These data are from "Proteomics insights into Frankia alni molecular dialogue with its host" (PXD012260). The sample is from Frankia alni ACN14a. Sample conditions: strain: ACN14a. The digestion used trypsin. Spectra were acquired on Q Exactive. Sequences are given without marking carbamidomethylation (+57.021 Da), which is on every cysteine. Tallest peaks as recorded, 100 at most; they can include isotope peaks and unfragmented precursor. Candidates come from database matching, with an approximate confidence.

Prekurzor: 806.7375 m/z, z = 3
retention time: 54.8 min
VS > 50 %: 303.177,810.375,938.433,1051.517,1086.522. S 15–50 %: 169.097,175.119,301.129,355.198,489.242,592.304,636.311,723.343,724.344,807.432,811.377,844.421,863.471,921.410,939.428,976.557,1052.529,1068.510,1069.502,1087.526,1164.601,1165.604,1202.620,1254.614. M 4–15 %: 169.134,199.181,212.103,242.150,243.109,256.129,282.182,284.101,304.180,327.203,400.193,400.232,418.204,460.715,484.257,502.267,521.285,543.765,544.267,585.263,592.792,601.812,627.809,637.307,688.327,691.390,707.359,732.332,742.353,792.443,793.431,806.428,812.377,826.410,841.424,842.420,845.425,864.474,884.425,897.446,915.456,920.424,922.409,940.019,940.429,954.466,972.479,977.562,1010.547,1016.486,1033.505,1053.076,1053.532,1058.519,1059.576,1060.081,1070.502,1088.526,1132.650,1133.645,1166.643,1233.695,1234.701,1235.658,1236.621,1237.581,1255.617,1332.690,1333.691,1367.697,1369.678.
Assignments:
ion	m/z
y1 +R	175.119
y3 +GA	303.177
y4 +D	418.204
y5 +A	489.242
y6 +F	636.311
y7 +S	723.343
y8 +S	810.375
y9 +Q	938.433
y10 +I	1051.517
y11 +L	1164.601
y13 +PA	1332.690
b3 +TGP	256.129
b4 +V	355.198
b5 +F	502.267
b7 +GE	688.327
b9 +GV	844.421
b10 +A	915.456
b11 +G	972.479
b12 +N	1086.522
b14 +PA	1254.614
b15 +L	1367.697
y4-H2O	400.193
y9-H2O	920.424
y9-NH3	921.410
y9-H2O 2+	460.715
y10-H2O	1033.505
b5-H2O	484.257
b9-H2O	826.410
b10-H2O	897.446
b11-H2O	954.466
b12-H2O	1068.510
b12-NH3	1069.502
b14-NH3	1237.581
a4	327.203
PA internal	169.097
NP internal	212.103
IQ internal	242.150
AGN internal	243.109
PAL internal	282.182
y3 iso1	304.180
y7 iso1	724.344
y8 iso1	811.377
y8 iso2	812.377
b9 iso1	845.425
y9-NH3 iso1	922.409
y9 iso1	939.428
y9 iso2	940.429
y10 iso1	1052.529
y10 iso2	1053.532
b12-NH3 iso1	1070.502
b12 iso1	1087.526
b12 iso2	1088.526
y11 iso1	1165.604
b14 iso1	1255.617
y13 iso1	1333.691
Plausible peptides:
#1 TGPVFGEGVAGNPALIQSSFADGAR (99%)
Chemical formula: C106H164N30O35
Theoretical neutral mass: 2417.1975 Da
Mass error: -2.8 ppm
Share of listed intensity explained: 74%
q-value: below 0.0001
Protein match: PLL-like beta propeller domain-containing protein (FRAAL2217, Q0RNM0)
Protein positions: 633-657
Precursor neutral mass: 2417.191 Da